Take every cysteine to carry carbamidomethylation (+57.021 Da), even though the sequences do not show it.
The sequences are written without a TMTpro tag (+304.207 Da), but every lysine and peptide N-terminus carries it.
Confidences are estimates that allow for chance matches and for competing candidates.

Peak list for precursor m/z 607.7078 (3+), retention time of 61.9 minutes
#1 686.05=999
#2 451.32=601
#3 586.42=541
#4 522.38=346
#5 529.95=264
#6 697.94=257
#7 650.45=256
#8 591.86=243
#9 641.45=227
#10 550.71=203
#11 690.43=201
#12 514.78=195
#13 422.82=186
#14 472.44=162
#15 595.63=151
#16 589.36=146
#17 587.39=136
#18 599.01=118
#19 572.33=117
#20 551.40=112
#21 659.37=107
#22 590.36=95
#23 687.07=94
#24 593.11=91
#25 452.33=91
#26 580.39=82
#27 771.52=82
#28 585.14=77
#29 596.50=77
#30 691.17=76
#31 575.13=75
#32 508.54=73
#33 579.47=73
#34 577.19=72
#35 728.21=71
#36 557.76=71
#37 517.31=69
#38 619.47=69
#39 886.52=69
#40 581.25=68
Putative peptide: LQAQVVDLQAK
Reliability: 90%
Could also be: none found
PTMs: only the fixed ones; Chemical formula: C69[13C]14H143N17[15N]4O23; Mass error: -0.1 ppm; Protein: FYVE and coiled-coil domain-containing protein 1 (FYCO1, Q9BQS8); Protein positions: 788-798; Species: Homo sapiens; Precursor neutral mass: 1820.102 Da; Residues the ladder does not order: L1-V5, D7-L8
Fragment assignments: 422.82 b5(2+); 451.32 y1; 452.33 y1 M+1; 472.44 b6(2+); 522.38 y2; 529.95 b7(2+) or y7-18(2+); 586.42 b8(2+); 589.36 a3; 641.45 b9-18(2+); 650.45 y3; 686.05 b10(2+)

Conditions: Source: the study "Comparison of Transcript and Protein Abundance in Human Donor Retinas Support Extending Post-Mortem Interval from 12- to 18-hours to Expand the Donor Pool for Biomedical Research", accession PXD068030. Sample from Homo sapiens. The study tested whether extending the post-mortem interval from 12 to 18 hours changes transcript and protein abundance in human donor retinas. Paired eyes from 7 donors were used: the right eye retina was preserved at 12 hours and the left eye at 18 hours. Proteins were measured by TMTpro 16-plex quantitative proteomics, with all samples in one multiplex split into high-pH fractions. Sample details: material: retina (macular punch inferior to fovea); mixed in multiplex: post-mortem interval 12 h and 18 h, 7 donors; fraction: high pH fraction 24% acetonitrile. Enzymatic digestion was performed using trypsin. Instrument used: Orbitrap Eclipse. Fragmentation used: CID. MS2 resolution: low (0.5 m/z tolerance).